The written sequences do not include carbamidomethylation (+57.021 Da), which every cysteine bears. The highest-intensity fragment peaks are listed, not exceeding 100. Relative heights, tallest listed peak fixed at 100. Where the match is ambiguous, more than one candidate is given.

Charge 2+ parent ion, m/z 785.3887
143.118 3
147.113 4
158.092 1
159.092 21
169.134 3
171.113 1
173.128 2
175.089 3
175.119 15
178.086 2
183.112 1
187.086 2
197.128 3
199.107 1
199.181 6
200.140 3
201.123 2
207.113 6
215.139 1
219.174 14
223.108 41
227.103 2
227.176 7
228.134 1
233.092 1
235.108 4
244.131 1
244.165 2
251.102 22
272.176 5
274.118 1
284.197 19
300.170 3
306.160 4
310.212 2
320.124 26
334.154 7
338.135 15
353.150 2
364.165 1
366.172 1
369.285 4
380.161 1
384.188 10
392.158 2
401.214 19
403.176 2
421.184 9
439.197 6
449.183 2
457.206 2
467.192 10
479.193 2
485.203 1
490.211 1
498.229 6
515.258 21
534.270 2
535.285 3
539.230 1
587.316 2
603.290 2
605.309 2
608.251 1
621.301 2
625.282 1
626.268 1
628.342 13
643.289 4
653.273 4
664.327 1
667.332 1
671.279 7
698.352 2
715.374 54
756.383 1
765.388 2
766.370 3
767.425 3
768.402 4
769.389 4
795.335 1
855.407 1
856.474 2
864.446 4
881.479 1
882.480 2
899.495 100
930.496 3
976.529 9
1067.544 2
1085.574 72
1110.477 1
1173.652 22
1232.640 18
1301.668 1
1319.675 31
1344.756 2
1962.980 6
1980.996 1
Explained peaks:
175.119,y1+ +R
401.214,y3+ +PE
515.258,y4+ +N
628.342,y5+ +L
715.374,y6+ +S
899.495,y8+ +LA
1085.574,y9+ +W
1232.640,y10+ +F
1319.675,y11+ +S
251.102,b2+ +SY
338.135,b3+ +S
485.203,b4+ +F
671.279,b5+ +W
855.407,b7+ +LA
158.092,y1-NH3+
384.188,y3-NH3+
498.229,y4-NH3+
698.352,y6-NH3+
768.402,y7-H2O+
769.389,y7-NH3+
881.479,y8-H2O+
1301.668,y11-H2O+
233.092,b2-H2O+
320.124,b3-H2O+
467.192,b4-H2O+
653.273,b5-H2O+
223.108,a2+
457.206,a4+
643.289,a5+
173.128,int(SL-CO)
183.112,int(SL-H2O)
199.107,int(PE-CO)
200.140,int(LN-CO)
201.123,int(SL)
207.113,int(SF-CO)
227.103,int(PE)
228.134,int(LN)
235.108,int(SF)
272.176,int(WL-CO)
300.170,int(WL)
306.160,int(FW-CO)
334.154,int(FW)
534.270,int(SFWL)
159.092,W immonium
Best hit: SYSFWLASLNPER
Est. probability: 0.99
Chemical formula: C73H104N18O21
Theoretical neutral mass: 1568.7623 Da
Explained intensity: 75%
Backbone bonds with an ion: 9 of 12
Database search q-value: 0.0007
Source protein: Collagen alpha-3(IV) chain (COL4A3, Q01955)
Species: Homo sapiens
Measured neutral mass: 1568.763 Da
Termini: one end was not made by the enzyme

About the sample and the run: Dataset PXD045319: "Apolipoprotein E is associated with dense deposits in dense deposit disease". The sample under study is from Homo sapiens. Sample details: material: laser-microdissected glomeruli (FFPE kidney biopsy); clinical group: dense deposit disease. Enzymatic digestion was performed using trypsin.